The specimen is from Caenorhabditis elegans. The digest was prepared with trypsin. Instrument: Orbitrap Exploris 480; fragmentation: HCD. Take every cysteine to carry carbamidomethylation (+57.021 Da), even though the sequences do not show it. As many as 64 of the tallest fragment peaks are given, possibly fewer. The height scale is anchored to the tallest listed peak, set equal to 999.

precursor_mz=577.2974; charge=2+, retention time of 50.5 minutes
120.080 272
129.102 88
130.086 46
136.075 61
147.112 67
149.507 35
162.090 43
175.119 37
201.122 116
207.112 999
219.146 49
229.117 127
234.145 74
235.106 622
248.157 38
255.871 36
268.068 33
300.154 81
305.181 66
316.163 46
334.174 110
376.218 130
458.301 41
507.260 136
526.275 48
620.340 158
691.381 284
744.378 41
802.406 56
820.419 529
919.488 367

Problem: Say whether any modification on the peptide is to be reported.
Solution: Modifications to report: none.

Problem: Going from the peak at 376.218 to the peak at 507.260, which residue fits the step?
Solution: The difference is 131.042, which corresponds to methionine (M), residue mass 131.040.

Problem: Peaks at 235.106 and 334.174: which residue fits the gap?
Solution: The difference is 99.068, which corresponds to valine (V), residue mass 99.068.

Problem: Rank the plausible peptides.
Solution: SFVEALMAASK (99%)

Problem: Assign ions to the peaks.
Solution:
120.080 → immonium F
129.102 → y1-H2O
130.086 → y1-NH3
147.112 → y1
201.122 → int. VE-CO
207.112 → a2
229.117 → int. VE
234.145 → y2
235.106 → b2
300.154 → int. VEA
305.181 → y3
316.163 → b3-H2O
334.174 → b3
376.218 → y4
507.260 → y5
620.340 → y6
691.381 → y7
802.406 → y8-H2O
820.419 → y8
919.488 → y9